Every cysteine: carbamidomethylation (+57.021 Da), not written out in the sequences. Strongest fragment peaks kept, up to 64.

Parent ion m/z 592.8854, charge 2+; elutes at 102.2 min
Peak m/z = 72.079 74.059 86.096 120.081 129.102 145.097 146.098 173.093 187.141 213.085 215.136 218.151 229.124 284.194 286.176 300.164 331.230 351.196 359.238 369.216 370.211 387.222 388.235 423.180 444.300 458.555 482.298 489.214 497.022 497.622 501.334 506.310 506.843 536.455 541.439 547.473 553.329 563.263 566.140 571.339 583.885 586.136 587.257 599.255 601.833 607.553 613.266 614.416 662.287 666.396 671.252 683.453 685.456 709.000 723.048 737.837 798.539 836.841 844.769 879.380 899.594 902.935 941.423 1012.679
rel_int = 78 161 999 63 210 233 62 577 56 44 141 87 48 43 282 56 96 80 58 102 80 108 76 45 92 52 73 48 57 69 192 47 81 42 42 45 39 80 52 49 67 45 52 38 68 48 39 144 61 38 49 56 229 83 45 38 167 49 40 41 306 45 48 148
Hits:
1) TAITLALGLLAK: 99%
Mods: none | Calculated mass: 1183.7540 Da | Mass error: +1.9 ppm | Share of listed intensity explained: 69% | Bond coverage: 8 of 11 | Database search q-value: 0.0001 | Protein match: Cobyrinic acid ac-diamide synthase (pta, I3R3A5) | Organism: Haloferax mediterranei | Measured neutral mass: 1183.756 Da
Annotated peaks: 74.06 (a1) | 86.10 (Imm-L/I) | 129.10 (y1-H2O) | 145.10 (a2) | 146.10 (a2 isotope) | 173.09 (b2) | 187.14 (int(IT-CO)) | 215.14 (int(IT)) | 218.15 (y2) | 284.19 (int(LGL)) | 286.18 (b3) | 331.23 (y3) | 369.22 (b4-H2O) | 387.22 (b4) | 482.30 (b5-H2O) | 501.33 (y5) | 506.84 (y10^2) | 553.33 (b6-H2O) | 571.34 (b6) | 583.89 (prec-H2O^2) | 614.42 (y6) | 685.46 (y7) | 798.54 (y8) | 899.59 (y9) | 1012.68 (y10)

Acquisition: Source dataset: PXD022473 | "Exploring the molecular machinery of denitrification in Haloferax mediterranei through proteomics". Source species: Haloferax mediterranei ATCC 33500. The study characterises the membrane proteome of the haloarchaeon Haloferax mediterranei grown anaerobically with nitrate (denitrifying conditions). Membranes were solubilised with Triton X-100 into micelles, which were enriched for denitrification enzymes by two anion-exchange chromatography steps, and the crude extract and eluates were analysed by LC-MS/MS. The sample: strain: R-4 (ATCC 33500); material: membrane fraction (detergent micelles); genotype: wild type; treatment: anaerobic with 50 mM nitrate (denitrifying); time: 6 days anaerobic incubation; medium: 20% salt water with 0.5% yeast extract; extract: Triton X-100 solubilised membrane proteins; method: reversed-phase peptide LC, positive ESI QTOF, Auto MS/MS. The digestion used trypsin. The peptide ions were fragmented by CID.